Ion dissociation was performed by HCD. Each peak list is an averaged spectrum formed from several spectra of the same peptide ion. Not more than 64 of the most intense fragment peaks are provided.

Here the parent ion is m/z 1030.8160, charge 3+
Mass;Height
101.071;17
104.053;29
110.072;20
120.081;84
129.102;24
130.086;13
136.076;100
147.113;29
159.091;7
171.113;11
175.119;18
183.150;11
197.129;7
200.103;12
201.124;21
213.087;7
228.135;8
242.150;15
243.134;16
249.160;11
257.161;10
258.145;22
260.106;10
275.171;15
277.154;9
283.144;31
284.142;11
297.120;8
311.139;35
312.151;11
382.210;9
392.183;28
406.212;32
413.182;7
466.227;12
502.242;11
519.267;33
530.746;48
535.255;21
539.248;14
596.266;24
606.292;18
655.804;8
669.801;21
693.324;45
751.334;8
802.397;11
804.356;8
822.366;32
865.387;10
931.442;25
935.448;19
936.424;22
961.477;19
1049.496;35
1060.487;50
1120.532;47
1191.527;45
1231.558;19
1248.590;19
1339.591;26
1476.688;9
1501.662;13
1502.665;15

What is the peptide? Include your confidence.
PIHGNPWEEMFYLDIQANLESAEMQK
Confidence: near certain
Other contenders: none close

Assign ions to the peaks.
mz,ion
147.113,y1
275.171,y2
406.212,y3
535.255,y4
606.292,y5
693.324,y6
822.366,y7
935.448,y8
1049.496,y9
1120.532,y10
1248.590,y11
1476.688,y13
519.267,b5
802.397,b7
931.442,b8
466.227,b8 2+
1060.487,b9
530.746,b9 2+
1191.527,b10
596.266,b10 2+
669.801,b11 2+
1501.662,b12
751.334,b12 2+
865.387,b14 2+
129.102,y1-H2O
130.086,y1-NH3
257.161,y2-H2O
258.145,y2-NH3
804.356,y7-H2O
1231.558,y11-NH3
502.242,b5-NH3
183.150,a2
200.103,int QA
228.135,int NL
242.150,int IQ
243.134,int LE
249.160,int YL-CO
260.106,int MQ
277.154,int YL
283.144,int FY-CO
284.142,int PW
311.139,int FY
392.183,int YLD
413.182,int PWE
539.248,int FYLD
101.071,Q immonium
104.053,M immonium
110.072,H immonium
120.081,F immonium
136.076,Y immonium
159.091,W immonium
1502.665,b12 isotope

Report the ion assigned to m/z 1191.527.
You are looking at b10 at m/z 1191.527, which corresponds to the first 10 residues (PIHGNPWEEM), charge 1+.

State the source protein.
Bifunctional chorismate mutase/prephenate dehydratase (pheA, P0A9J8), residues 332 to 357.

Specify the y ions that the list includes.
y1, y2, y3, y4, y5, y6, y7, y8, y9, y10, y11 and y13.

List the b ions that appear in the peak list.
b5, b7, b8, b9, b10, b11, b12 and b14.